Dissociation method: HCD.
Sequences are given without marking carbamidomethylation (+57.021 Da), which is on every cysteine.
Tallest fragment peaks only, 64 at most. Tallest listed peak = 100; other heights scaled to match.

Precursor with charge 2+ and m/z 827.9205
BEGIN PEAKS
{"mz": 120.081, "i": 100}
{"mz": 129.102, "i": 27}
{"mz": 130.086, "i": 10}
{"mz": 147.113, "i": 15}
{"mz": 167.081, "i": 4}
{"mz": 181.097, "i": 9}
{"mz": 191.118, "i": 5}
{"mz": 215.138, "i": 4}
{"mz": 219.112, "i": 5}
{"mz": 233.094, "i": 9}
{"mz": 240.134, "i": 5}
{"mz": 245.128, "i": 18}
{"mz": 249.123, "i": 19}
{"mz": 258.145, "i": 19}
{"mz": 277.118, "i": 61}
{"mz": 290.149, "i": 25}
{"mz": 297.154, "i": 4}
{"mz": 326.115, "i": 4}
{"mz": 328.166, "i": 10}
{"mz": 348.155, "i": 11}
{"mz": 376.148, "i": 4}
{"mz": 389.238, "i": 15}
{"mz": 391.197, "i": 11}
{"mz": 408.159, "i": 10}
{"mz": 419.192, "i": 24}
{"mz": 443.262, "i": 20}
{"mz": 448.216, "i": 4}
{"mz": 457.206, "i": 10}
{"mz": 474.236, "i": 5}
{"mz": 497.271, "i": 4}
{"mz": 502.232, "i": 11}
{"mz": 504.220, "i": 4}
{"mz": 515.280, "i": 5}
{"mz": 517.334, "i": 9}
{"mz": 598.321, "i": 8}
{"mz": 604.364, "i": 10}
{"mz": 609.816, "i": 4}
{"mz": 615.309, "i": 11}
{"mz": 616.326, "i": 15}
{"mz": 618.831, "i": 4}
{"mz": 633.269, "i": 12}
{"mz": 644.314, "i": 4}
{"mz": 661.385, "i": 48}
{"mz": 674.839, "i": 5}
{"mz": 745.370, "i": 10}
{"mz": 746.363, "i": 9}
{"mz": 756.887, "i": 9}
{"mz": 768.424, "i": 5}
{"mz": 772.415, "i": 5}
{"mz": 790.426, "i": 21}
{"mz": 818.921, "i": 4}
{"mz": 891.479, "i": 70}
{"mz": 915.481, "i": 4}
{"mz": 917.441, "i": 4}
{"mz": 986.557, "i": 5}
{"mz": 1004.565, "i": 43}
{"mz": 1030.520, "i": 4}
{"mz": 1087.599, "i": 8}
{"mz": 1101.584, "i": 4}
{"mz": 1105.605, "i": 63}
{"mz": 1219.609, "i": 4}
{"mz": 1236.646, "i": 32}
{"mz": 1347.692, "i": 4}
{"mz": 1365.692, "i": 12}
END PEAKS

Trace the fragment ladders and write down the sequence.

Neutral mass 1653.826 Da (precursor m/z 827.9205, 2+).

In the y series, reading runs from the C-terminus and begins at water plus a proton (19.018):
y1 147.113: +128.095 = K
y3 389.238: +242.125 = a gap consistent with E + L/I, or K + N
y4 517.334: +128.096 = K
y5 604.364: +87.030 = S
y6 661.385: +57.021 = G
y7 790.426: +129.041 = E
y8 891.479: +101.053 = T
y9 1004.565: +113.086 = L/I
y10 1105.605: +101.040 = T
y11 1236.646: +131.041 = M
y12 1365.692: +129.046 = E
Last y ion to MH+: 289.14 = residues not identified by this step

The b-ion series, read from the N-terminus, with a start of 1.007 (one proton):
b(n) 290.149: +289.142 = residues not identified by this step
b(n) 419.192: +129.043 = E

So far the sequence reads <gap 289.142>EMTLTEGSK<gap 242.125>K, with masses in place of the unread parts. Mass does not tell L from I, so L stands for either.

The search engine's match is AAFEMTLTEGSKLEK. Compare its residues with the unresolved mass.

- AAF: calculated 289.143, observed 289.142
- LE: calculated 242.127, observed 242.125
Total: 1653.828 Da calculated, 1653.826 Da from the precursor.

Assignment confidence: 99%
Peaks accounted for:
120.081,immonium F
891.479,y8
1105.605,y10
277.118,FE internal
661.385,y6
1004.565,y9
1236.646,y11
129.102,y1-18
290.149,b3
419.192,b4
790.426,y7
258.145,y2-18
249.123,FE-28 internal
389.238,y3
147.113,y1
1365.692,y12
633.269,b6-18
391.197,a4
348.155,AFE internal
604.364,y5
408.159,FEM internal
130.086,y1-17
746.363,b7-18
233.094,MT internal
517.334,y4
756.887,y13^2+
1087.599,y10-18
191.118,AF-28 internal
772.415,y7-18
674.839,y12-17^2+
219.112,AF internal
986.557,y9-18
609.816,y11-18^2+
215.138,TL internal
1219.609,y11-17
618.831,y11^2+
1347.692,y12-18
818.921,precursor-18^2+